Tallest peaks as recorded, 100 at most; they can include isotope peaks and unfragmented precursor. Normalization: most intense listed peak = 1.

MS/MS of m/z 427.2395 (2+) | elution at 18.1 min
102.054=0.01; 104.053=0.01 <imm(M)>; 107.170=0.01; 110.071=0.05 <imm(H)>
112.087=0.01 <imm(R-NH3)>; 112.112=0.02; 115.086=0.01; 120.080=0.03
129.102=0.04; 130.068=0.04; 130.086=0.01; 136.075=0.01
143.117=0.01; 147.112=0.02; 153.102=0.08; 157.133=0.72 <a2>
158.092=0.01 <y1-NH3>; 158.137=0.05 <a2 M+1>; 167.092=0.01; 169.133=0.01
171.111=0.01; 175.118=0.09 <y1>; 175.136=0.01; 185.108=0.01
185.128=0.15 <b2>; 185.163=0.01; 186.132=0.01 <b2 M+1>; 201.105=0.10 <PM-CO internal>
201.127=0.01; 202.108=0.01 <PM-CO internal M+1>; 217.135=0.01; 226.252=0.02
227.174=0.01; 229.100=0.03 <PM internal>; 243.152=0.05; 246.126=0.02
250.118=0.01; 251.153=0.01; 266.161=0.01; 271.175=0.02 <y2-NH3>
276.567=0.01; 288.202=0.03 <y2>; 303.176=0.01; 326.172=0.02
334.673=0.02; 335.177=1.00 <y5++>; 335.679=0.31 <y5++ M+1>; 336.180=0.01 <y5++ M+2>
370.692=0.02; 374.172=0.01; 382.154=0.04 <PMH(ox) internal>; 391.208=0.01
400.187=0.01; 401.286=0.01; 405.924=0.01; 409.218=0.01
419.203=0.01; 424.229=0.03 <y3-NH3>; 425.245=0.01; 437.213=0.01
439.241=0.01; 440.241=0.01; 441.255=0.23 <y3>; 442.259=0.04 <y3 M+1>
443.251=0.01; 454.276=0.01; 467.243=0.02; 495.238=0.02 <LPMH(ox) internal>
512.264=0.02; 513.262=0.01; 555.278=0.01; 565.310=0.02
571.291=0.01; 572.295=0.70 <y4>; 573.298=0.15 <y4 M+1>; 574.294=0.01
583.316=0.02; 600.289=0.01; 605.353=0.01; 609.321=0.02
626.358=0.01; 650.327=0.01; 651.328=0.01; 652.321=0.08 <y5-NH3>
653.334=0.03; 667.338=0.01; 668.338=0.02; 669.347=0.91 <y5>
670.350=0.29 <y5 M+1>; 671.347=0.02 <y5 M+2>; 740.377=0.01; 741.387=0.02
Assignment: ALPMH(ox)IR
Probability: 0.90
Mods: oxidation on H5
Chemical formula: C37H64N12O9S
Calculated mass: 852.4640 Da
Cleavages seen: 5 of 6
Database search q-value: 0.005
Source protein: Beta-lactoglobulin (LGB, P02754)
Residues: 158-164
Protein's organism: Bos taurus
Observed mass: 852.464 Da

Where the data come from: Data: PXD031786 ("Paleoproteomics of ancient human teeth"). In terms of species, the sample is from Homo sapiens. The sample: material: ancient tooth. Protease: trypsin. Recorded on Orbitrap Exploris 480.